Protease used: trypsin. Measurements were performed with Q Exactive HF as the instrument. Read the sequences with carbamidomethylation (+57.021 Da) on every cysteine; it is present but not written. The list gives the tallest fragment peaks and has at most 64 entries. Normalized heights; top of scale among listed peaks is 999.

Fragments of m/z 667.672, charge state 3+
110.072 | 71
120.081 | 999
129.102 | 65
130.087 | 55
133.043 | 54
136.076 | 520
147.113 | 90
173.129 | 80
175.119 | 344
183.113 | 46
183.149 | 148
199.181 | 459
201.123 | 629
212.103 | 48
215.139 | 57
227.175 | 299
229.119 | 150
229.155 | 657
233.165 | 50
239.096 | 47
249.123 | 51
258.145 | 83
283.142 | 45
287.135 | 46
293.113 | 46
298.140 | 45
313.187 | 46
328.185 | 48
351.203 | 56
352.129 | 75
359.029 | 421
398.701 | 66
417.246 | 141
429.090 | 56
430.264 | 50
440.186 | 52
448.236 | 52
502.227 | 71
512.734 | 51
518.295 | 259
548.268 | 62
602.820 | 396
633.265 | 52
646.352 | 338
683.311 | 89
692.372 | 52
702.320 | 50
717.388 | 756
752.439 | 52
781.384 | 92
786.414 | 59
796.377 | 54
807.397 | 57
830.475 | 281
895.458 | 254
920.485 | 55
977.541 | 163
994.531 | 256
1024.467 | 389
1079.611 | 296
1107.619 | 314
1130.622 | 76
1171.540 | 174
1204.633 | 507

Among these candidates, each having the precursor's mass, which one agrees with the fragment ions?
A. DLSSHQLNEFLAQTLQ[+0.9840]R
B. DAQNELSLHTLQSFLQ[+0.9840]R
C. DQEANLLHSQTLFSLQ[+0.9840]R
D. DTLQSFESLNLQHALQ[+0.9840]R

DLSSHQLNEFLAQTLQ[+0.9840]R, labeled A. Matching b and y ions: 12 for A, 2 for B, 2 for C and 2 for D.

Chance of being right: 0.98
Peak identities:
ion	m/z
y1+	175.119
y3+	417.246
y4+	518.295
y5+	646.352
y6+	717.388
y7+	830.475
y8+	977.541
b2+	229.119
b7+	781.384
b9+	1024.467
b9++	512.734
b10+	1171.540
y2-NH3+	287.135
b3-H2O+	298.140
a2+	201.123
int TL	215.139
int LAQ	313.187
int SSHQ	440.186
immonium H	110.072
immonium F	120.081